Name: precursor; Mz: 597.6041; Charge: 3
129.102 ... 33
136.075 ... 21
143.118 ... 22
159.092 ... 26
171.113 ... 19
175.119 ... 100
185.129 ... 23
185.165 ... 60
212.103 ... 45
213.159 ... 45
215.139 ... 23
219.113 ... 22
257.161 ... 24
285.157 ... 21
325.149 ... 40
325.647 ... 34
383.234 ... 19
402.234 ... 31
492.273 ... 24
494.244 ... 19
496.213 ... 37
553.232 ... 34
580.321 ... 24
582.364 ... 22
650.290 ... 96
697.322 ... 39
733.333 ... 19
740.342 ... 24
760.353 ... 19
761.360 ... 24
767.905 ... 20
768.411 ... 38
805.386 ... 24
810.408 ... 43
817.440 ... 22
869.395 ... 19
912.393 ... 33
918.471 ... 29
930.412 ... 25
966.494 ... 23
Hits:
1. AVWHDSFSPNPGPGEHG, probability 90%
PTMs: none; Formula: C80H107N23O25; Monoisotopic mass: 1789.7808 Da; Share of listed intensity explained: 31%; Bond coverage: 6 of 16; Protein match: DUF2231 domain-containing protein (FRAAL5966, Q0RD81); Residues: 159-175; Species: Frankia alni; Order not shown by the fragments: A1-V2, W3-H4, D5-S8, P9-N10, P13-G17
What each peak is: 143.118 a2+, 159.092 imm W, 171.113 b2+, 212.103 internal GPG, 325.647 y7++, 494.244 b4+, 496.213 y5+, 553.232 y6+, 650.290 y7+, 912.393 b8-H2O+, 930.412 b8+

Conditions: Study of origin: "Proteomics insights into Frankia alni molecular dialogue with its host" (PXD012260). The sample was sourced from Frankia alni ACN14a. The sample: strain: ACN14a. Proteins were subjected to digestion with trypsin. Measurements were performed with Q Exactive as the instrument.